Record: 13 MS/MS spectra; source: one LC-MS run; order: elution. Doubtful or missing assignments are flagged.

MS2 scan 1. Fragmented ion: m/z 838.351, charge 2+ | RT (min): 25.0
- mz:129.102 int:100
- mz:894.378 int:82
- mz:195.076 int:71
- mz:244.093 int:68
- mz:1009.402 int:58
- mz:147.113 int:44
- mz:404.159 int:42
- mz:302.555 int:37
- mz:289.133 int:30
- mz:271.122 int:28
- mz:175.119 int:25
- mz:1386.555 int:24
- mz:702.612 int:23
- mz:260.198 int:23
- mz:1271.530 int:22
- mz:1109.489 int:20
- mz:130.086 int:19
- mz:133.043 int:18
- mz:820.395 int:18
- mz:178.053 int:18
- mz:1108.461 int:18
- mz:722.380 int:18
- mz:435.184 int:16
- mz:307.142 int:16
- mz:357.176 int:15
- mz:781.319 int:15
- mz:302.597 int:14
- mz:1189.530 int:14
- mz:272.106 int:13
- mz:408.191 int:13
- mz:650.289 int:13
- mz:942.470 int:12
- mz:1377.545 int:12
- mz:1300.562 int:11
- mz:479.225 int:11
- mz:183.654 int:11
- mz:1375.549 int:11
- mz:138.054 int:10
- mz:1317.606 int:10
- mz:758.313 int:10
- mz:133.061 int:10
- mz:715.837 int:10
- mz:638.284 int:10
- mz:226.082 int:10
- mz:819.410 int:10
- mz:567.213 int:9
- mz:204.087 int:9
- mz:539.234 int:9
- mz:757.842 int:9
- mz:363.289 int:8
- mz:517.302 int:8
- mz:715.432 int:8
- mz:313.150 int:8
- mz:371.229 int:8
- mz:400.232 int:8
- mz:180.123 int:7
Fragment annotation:
147.113 → y1+
307.142 → y2+
408.191 → y3+
479.225 → y4+
894.378 → y8+
1009.402 → y9+
1108.461 → y10+
1271.530 → y11+
1386.555 → y12+
757.842 → y13++
289.133 → b2+
404.159 → b3+
567.213 → b4+
781.319 → b6+
129.102 → y1-H2O+
130.086 → y1-NH3+
271.122 → b2-H2O+
272.106 → b2-NH3+
133.043 → a1+
435.184 → int(YVDG)
Interpretation: C(+57.02)KDYVDGPTC(+57.02)ATC(+57.02)K picked at isotope +1, 99%

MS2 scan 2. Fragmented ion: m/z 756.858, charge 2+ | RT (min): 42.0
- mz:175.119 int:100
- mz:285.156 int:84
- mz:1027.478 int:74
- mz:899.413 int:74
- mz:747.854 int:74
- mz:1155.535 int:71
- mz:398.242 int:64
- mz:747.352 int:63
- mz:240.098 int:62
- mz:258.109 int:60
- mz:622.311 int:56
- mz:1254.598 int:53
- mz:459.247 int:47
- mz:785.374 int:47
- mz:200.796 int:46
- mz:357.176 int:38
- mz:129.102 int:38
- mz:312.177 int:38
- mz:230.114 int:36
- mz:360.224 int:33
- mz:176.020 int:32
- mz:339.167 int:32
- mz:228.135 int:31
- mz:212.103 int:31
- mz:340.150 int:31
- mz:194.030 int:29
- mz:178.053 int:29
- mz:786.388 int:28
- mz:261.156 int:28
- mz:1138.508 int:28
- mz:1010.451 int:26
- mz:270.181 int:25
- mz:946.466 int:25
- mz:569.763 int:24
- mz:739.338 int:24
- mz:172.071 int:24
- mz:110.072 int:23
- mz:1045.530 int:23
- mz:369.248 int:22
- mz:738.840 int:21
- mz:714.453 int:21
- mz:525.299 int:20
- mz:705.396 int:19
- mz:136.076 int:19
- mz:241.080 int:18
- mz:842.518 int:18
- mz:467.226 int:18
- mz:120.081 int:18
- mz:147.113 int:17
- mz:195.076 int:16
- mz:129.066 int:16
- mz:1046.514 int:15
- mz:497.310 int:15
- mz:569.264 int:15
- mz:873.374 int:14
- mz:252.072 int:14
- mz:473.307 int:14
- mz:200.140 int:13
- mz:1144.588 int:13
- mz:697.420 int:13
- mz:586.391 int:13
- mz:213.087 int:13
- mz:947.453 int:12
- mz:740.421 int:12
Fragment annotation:
175.119 → y1+
312.177 → y2+
459.247 → y3+
622.311 → y4+
785.374 → y5+
899.413 → y6+
1027.478 → y7+
1155.535 → y8+
1254.598 → y9+
258.109 → b2+
357.176 → b3+
1010.451 → y7-NH3+
1138.508 → y8-NH3+
569.763 → y8-NH3++
240.098 → b2-H2O+
241.080 → b2-NH3+
339.167 → b3-H2O+
340.150 → b3-NH3+
467.226 → b4-H2O+
873.374 → b7-NH3+
230.114 → a2+
747.352 → prec-H2O++
200.140 → int(VQ-CO)
228.135 → int(VQ)
110.072 → imm(H)
120.081 → imm(F)
136.076 → imm(Y)
747.854 → prec-H2O++ isotope
Interpretation: QEVQQNYYFHR picked at isotope +1, 99%

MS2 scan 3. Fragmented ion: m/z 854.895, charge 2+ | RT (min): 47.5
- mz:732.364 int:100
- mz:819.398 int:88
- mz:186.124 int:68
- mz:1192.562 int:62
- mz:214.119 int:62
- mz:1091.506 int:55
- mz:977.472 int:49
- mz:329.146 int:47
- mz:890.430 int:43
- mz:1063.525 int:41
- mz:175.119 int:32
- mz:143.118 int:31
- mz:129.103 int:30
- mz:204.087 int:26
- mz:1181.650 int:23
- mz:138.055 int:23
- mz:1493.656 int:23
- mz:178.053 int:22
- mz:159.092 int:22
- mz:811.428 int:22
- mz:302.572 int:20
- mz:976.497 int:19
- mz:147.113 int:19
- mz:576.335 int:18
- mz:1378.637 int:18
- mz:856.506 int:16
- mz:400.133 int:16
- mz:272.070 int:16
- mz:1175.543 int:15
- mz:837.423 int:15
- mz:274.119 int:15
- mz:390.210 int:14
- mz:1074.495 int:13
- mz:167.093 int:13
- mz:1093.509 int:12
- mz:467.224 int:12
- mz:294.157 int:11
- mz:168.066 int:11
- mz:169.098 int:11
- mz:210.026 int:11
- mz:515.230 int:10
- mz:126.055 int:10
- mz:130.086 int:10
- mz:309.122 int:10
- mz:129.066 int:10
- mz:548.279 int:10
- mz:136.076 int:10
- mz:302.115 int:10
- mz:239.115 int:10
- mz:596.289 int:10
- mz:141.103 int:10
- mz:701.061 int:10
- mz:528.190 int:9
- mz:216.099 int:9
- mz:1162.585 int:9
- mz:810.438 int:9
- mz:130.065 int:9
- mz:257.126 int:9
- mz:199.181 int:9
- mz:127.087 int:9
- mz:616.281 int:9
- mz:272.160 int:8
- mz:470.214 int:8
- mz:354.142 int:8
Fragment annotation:
175.119 → y1+
390.210 → y3+
548.279 → y5+
732.364 → y7+
819.398 → y8+
890.430 → y9+
977.472 → y10+
1091.506 → y11+
1192.562 → y12+
1378.637 → y13+
1493.656 → y14+
214.119 → b2+
329.146 → b3+
515.230 → b4+
616.281 → b5+
1074.495 → y11-NH3+
1175.543 → y12-NH3+
186.124 → a2+
216.099 → int(TN)
274.119 → int(DW-CO)
302.115 → int(DW)
159.092 → imm(W)
Interpretation: NVDWTNSASPSSASQR picked at isotope +2, 99%

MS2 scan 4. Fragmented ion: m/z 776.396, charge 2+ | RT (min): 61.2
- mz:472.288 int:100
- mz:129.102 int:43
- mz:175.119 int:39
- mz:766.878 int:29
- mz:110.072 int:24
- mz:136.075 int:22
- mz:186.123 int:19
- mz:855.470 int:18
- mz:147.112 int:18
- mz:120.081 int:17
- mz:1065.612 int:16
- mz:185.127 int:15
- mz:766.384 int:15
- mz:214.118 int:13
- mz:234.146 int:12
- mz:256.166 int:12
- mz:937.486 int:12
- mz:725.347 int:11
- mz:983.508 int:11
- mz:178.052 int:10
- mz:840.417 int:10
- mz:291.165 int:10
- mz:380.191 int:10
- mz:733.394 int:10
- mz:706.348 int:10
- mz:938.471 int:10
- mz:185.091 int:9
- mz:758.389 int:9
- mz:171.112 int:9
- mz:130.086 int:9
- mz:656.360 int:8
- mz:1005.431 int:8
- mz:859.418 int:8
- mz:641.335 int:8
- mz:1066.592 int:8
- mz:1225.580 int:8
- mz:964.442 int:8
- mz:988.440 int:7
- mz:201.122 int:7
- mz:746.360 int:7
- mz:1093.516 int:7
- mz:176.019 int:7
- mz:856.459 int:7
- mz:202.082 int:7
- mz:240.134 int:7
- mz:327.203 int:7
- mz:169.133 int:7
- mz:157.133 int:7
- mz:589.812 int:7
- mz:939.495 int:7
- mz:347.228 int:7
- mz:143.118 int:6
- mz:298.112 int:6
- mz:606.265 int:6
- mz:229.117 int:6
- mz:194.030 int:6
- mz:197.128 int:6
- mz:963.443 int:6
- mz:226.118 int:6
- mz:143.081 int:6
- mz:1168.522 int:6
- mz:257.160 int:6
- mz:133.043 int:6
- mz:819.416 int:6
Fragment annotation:
175.119 → y1+
641.335 → y5+
939.495 → y8+
1225.580 → y11+
214.118 → b2+
327.203 → b3+
840.417 → b8+
186.123 → a2+
110.072 → imm(H)
Interpretation: NVLN(+0.98)GNVQASLEHR, 45% or NVLNGN(+0.98)VQASLEHR, 5% or other, 50%
The doubt is over which residue is modified.

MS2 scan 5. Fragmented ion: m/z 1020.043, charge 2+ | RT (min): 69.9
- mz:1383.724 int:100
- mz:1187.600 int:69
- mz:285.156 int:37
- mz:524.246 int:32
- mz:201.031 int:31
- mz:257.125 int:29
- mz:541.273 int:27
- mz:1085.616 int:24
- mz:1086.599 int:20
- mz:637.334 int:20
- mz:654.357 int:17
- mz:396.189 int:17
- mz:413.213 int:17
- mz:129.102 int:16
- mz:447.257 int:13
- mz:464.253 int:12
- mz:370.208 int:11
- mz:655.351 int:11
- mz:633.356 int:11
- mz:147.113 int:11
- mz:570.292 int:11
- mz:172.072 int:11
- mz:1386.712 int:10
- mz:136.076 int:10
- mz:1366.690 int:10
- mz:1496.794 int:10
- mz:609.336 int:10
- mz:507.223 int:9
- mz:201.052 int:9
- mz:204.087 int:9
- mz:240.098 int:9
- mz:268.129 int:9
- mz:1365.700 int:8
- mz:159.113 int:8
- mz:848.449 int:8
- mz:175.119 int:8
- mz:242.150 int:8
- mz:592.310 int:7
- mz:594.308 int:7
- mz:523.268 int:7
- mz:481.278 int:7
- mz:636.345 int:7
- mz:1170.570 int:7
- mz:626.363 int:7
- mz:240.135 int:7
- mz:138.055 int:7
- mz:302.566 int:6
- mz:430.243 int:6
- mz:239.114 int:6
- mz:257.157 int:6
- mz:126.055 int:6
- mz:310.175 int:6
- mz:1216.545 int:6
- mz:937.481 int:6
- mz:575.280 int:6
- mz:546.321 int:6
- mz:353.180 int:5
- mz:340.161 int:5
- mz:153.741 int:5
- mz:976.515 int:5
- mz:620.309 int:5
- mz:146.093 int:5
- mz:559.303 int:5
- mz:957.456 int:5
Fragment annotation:
147.113 → y1+
447.257 → y5+
546.321 → y6+
633.356 → y7+
848.449 → y9+
976.515 → y10+
1187.600 → y12+
594.308 → y12++
1383.724 → y14+
172.072 → b2+
285.156 → b3+
413.213 → b4+
541.273 → b5+
654.357 → b6+
129.102 → y1-H2O+
1170.570 → y12-NH3+
1366.690 → y14-NH3+
268.129 → b3-NH3+
396.189 → b4-NH3+
523.268 → b5-H2O+
524.246 → b5-NH3+
636.345 → b6-H2O+
637.334 → b6-NH3+
1386.712 → b13-H2O+
626.363 → a6+
242.150 → int(IQ)
257.125 → int(QQ)
340.161 → int(PNQ)
370.208 → int(IQQ)
Interpretation: NGIQQIPVPNQSQSVGATAK picked at isotope +2, 99%

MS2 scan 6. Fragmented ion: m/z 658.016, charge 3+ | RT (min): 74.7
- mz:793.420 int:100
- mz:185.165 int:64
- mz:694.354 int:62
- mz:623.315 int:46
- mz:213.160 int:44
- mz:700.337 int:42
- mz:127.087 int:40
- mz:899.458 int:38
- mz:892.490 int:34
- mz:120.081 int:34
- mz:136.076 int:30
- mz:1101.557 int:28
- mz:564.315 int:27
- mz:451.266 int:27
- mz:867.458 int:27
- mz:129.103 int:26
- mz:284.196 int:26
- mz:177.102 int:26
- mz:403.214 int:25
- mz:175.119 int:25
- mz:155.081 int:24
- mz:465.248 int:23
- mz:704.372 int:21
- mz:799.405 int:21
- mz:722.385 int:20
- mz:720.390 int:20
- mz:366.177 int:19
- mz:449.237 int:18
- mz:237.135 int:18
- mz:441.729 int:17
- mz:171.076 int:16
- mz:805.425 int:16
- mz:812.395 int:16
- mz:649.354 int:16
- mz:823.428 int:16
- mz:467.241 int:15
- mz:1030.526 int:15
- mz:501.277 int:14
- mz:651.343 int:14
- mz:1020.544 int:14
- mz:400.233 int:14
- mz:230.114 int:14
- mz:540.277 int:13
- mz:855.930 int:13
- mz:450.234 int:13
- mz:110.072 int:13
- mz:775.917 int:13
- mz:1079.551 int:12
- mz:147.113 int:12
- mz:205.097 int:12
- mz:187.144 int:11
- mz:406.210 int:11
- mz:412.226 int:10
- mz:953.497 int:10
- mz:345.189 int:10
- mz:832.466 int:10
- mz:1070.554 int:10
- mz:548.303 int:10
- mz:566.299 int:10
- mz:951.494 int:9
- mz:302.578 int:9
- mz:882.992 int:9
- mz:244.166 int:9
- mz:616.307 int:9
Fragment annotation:
175.119 → y1+
451.266 → y3+
566.299 → y4+
623.315 → y5+
694.354 → y6+
793.420 → y7+
892.490 → y8+
1020.544 → y9+
704.372 → y13++
237.135 → b2+
366.177 → b3+
465.248 → b4+
564.315 → b5+
651.343 → b6+
722.385 → b7+
823.428 → b8+
951.494 → b9+
1079.551 → b10+
540.277 → b10++
805.425 → b8-H2O+
403.214 → b8-H2O++
467.241 → b9-H2O++
230.114 → int(TQ)
110.072 → imm(H)
136.076 → imm(Y)
Interpretation: VHEVVSATQQVVAGDIYR picked at isotope +1, 99%

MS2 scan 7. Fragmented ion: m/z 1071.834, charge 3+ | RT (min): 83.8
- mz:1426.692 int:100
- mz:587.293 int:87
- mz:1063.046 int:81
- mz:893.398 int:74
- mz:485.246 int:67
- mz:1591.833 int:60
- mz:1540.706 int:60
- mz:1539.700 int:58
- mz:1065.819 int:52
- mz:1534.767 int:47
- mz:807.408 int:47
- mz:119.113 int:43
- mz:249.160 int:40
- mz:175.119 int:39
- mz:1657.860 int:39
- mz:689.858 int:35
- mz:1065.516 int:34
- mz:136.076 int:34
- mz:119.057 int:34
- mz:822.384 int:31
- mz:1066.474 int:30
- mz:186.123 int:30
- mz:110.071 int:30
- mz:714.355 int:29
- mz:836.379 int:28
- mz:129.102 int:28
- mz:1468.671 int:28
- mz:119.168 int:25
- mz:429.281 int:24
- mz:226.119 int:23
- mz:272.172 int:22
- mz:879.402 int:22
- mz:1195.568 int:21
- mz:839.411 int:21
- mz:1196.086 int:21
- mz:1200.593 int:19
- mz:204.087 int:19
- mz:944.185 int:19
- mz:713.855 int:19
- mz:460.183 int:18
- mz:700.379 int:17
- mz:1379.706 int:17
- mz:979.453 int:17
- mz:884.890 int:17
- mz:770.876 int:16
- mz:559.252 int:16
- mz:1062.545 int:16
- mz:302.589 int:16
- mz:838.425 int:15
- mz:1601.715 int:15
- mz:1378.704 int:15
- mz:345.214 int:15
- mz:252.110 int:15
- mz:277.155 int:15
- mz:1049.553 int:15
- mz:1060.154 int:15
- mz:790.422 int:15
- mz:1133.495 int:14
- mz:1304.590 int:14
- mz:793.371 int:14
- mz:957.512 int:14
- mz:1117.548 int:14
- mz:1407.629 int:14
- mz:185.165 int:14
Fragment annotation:
175.119 → y1+
587.293 → y4+
700.379 → y5+
957.512 → y7+
1200.593 → y9+
1426.692 → y11+
713.855 → y11++
770.876 → y12++
839.411 → y13++
1195.568 → y18++
277.155 → b2+
836.379 → b13++
893.398 → b14++
884.890 → b14-NH3++
1304.590 → b21-NH3++
249.160 → a2+
110.071 → imm(H)
136.076 → imm(Y)
714.355 → y11++ isotope
Interpretation: YISEDVDRQWNQHNPENEEKIPWER picked at isotope +2, 90%

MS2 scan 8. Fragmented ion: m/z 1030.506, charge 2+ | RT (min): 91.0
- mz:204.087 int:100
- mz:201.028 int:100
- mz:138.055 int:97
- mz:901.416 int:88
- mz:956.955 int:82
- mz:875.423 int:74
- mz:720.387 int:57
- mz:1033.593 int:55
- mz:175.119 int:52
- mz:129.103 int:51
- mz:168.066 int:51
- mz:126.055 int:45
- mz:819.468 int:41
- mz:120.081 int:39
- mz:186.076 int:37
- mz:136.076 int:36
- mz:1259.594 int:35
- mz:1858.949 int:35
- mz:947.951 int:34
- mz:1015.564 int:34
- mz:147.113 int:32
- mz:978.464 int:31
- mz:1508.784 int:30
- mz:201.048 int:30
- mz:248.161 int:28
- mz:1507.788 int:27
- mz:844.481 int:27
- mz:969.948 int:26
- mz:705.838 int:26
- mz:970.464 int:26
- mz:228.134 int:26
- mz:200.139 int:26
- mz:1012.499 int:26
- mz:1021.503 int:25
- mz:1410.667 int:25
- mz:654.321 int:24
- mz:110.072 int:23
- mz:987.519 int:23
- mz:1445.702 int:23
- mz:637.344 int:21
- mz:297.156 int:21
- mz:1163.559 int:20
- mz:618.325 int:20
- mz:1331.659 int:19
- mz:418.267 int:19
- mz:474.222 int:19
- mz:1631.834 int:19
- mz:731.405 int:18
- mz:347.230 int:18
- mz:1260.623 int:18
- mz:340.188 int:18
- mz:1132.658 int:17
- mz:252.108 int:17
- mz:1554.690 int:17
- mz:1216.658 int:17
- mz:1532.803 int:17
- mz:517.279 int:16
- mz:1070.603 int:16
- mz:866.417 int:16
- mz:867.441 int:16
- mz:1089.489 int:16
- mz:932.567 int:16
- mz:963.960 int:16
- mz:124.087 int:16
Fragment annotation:
147.113 → y1+
248.161 → y2+
347.230 → y3+
418.267 → y4+
720.387 → y7+
819.468 → y8+
1033.593 → y10+
1132.658 → y11+
1507.788 → y15+
129.103 → y1-H2O+
120.081 → imm(F)
1508.784 → y15+ isotope
Interpretation: MTGGGFGGC(+57.02)TVTLVNSTAVTK picked at isotope +2, 90%

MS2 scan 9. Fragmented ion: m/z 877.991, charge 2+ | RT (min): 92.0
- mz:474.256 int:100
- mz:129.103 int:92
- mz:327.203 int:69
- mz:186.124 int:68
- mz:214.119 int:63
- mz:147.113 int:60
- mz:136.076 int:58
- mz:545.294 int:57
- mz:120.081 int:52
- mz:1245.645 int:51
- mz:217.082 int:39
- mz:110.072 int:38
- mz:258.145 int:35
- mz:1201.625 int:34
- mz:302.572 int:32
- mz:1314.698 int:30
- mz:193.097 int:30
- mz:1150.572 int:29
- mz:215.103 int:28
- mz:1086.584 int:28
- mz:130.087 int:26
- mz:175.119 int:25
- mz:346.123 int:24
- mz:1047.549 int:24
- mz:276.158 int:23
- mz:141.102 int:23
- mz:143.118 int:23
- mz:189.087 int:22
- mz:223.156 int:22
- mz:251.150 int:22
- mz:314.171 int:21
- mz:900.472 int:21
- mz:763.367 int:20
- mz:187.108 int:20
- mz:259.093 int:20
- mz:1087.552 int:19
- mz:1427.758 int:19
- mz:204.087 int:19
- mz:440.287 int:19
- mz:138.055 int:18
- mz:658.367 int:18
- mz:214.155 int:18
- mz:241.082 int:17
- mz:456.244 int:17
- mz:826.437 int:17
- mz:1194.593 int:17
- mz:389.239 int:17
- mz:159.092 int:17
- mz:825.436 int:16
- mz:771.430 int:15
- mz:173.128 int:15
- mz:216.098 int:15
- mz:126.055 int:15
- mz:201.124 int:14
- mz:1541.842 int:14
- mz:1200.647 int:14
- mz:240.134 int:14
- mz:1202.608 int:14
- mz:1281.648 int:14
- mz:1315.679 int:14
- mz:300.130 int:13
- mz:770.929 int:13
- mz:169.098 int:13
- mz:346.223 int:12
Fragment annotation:
147.113 → y1+
276.158 → y2+
389.239 → y3+
1086.584 → y9+
1201.625 → y10+
1314.698 → y11+
1427.758 → y12+
770.929 → y13++
214.119 → b2+
327.203 → b3+
440.287 → b4+
129.103 → y1-H2O+
130.087 → y1-NH3+
258.145 → y2-H2O+
186.124 → a2+
771.430 → y13++ isotope
Interpretation: NVLLIDVREPSELEK picked at isotope +1, 99%

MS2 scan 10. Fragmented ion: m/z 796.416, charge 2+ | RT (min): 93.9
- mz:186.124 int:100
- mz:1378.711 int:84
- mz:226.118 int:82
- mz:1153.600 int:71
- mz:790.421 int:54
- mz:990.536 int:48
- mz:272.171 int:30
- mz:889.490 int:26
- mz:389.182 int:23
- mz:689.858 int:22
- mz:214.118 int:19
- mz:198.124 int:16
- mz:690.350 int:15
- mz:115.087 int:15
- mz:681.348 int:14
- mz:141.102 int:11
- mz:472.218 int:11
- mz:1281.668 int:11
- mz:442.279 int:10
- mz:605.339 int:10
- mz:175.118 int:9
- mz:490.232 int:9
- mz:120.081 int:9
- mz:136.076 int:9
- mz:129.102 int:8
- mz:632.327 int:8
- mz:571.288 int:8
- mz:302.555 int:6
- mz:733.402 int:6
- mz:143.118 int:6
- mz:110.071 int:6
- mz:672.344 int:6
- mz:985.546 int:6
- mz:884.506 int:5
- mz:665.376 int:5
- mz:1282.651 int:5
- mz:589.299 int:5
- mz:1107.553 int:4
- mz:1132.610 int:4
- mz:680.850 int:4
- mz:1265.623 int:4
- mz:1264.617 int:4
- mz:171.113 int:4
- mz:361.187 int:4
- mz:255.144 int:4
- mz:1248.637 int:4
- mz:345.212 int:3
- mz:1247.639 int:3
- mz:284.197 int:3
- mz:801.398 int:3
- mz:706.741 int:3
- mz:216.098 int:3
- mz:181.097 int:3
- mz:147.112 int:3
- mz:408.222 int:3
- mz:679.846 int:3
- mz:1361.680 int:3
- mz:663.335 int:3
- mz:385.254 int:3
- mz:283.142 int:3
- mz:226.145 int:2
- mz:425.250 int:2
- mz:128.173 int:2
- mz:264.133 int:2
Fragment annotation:
175.118 → y1+
272.171 → y2+
1132.610 → y10+
216.098 → b2+
255.144 → y2-NH3+
120.081 → imm(F)
Interpretation: QSSRFERGSGARPR picked at isotope +1, 80% or other, 20%

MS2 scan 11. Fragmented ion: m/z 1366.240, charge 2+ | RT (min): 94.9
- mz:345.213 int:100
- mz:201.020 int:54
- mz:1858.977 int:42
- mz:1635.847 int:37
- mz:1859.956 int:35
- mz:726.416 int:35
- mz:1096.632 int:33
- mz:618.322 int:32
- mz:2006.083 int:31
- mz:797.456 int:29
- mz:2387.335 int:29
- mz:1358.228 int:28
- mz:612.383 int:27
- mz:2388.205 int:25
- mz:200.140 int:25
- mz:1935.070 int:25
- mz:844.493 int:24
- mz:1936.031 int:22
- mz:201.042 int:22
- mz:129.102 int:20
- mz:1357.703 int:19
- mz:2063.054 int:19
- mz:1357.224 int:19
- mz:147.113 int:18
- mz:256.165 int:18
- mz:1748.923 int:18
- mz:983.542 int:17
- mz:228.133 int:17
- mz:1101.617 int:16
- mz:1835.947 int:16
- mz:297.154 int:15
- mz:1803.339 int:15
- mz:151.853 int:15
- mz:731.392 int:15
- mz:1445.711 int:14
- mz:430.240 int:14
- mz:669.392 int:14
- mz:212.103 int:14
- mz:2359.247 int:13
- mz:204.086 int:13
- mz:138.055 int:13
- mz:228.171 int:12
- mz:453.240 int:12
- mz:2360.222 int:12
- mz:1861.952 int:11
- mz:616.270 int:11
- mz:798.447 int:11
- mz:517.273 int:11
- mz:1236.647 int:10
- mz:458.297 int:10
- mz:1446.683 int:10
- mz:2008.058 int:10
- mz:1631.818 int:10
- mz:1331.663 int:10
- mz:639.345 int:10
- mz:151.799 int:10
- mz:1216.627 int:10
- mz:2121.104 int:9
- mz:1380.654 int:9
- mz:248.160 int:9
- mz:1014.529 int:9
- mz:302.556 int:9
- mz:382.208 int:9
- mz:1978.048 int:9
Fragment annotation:
147.113 → y1+
248.160 → y2+
345.213 → y3+
458.297 → y4+
669.392 → y6+
726.416 → y7+
797.456 → y8+
983.542 → y10+
1096.632 → y11+
256.165 → b2+
612.383 → b5+
1236.647 → b12+
1635.847 → b16+
1748.923 → b17+
1835.947 → b18+
2006.083 → b20+
2063.054 → b21+
129.102 → a1+
228.171 → a2+
1357.224 → prec-H2O++
1357.703 → prec-NH3++
200.140 → int(NL-CO)
212.103 → int(PN)
228.133 → int(NL)
382.208 → int(GPNI)
Interpretation: (+57.02)-VVISRPTGPSGQGNLDISVAGPNIPTK, 70% or other, 30%

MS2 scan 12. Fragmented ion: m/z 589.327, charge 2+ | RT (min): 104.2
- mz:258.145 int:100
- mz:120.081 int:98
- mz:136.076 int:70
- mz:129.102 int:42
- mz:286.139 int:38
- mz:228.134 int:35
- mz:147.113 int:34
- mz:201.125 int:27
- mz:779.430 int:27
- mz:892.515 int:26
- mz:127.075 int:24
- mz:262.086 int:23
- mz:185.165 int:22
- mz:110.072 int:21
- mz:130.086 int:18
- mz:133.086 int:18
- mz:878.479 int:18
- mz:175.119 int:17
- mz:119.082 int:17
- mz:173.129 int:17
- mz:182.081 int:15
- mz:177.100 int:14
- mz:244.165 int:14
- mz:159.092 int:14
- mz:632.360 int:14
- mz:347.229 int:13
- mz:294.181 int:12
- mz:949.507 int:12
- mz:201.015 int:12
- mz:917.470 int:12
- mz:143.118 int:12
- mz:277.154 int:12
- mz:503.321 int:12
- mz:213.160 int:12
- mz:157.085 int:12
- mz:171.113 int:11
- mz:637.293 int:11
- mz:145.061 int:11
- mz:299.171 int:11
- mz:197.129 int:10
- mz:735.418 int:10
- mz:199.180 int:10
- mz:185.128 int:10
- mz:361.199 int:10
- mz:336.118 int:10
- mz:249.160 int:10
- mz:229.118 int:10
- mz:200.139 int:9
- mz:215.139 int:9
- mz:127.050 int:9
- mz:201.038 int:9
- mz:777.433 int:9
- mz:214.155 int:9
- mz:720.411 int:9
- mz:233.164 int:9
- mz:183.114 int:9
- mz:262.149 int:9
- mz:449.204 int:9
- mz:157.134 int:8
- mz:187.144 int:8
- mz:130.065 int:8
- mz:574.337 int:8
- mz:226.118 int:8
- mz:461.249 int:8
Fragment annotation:
147.113 → y1+
347.229 → y3+
503.321 → y5+
632.360 → y6+
779.430 → y7+
892.515 → y8+
286.139 → b2+
129.102 → y1-H2O+
130.086 → y1-NH3+
145.061 → a1+
258.145 → a2+
120.081 → imm(F)
Interpretation: (+57.02)-DLLFEGVTVK, 55% or D(+57.02)LLFEGVTVK, 15% or other, 30%
The doubt is over which residue is modified.

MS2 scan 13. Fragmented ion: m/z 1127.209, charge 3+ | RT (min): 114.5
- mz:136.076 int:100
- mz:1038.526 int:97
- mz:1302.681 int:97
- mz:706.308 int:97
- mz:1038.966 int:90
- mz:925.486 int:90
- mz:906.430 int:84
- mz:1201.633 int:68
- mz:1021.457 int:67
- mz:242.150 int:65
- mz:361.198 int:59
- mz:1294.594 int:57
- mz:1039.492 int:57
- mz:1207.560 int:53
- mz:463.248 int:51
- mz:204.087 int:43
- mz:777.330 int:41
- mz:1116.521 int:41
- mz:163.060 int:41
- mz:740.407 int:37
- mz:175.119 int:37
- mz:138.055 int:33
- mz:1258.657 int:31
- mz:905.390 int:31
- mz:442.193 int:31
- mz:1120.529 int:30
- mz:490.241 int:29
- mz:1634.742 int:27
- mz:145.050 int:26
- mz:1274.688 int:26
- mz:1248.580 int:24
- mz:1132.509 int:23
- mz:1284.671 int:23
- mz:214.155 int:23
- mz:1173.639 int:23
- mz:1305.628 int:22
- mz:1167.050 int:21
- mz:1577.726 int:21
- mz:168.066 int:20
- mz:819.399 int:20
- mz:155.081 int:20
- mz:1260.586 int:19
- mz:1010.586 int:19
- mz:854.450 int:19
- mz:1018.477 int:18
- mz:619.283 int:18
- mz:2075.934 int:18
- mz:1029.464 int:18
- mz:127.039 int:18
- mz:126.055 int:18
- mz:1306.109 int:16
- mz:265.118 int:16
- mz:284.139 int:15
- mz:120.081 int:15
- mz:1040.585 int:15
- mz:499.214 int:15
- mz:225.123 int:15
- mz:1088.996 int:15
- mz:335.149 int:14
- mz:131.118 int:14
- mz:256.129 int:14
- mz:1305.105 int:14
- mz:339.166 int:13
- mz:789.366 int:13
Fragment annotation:
175.119 → y1+
361.198 → y2+
490.241 → y3+
619.283 → y4+
819.399 → y6+
906.430 → y7+
1021.457 → y8+
1120.529 → y9+
1207.560 → y10+
1294.594 → y11+
1577.726 → y13+
789.366 → y13++
1634.742 → y14+
2075.934 → y19+
1088.996 → y20++
740.407 → b6+
854.450 → b7+
925.486 → b8+
463.248 → b8++
1201.633 → b10+
1302.681 → b11+
1029.464 → y19-H2O++
1284.671 → b11-H2O+
1173.639 → a10+
1274.688 → a11+
155.081 → int(PG)
214.155 → int(IQ-CO)
242.150 → int(IQ)
256.129 → int(TPG)
265.118 → int(YT)
284.139 → int(PW)
442.193 → int(PGTGE)
499.214 → int(PGTGEG)
136.076 → imm(Y)
Interpretation: RIQINDNALYTPGTGEGPWSSVDSLSEEWR picked at isotope +2, 99%

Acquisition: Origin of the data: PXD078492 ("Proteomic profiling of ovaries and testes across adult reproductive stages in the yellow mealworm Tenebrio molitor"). Taxon: Tenebrio molitor. The study profiles the proteomes of adult yellow mealworm gonads to follow reproductive ageing. Ovaries and testes were taken from one eclosion cohort at 1, 20 and 50 days after eclosion: newly emerged adults, peak oviposition and post-peak. Sample conditions: material: ovary; time: 1 days post-eclosion. Digested with trypsin. Fragment spectra were generated by HCD and measured on Q Exactive HF.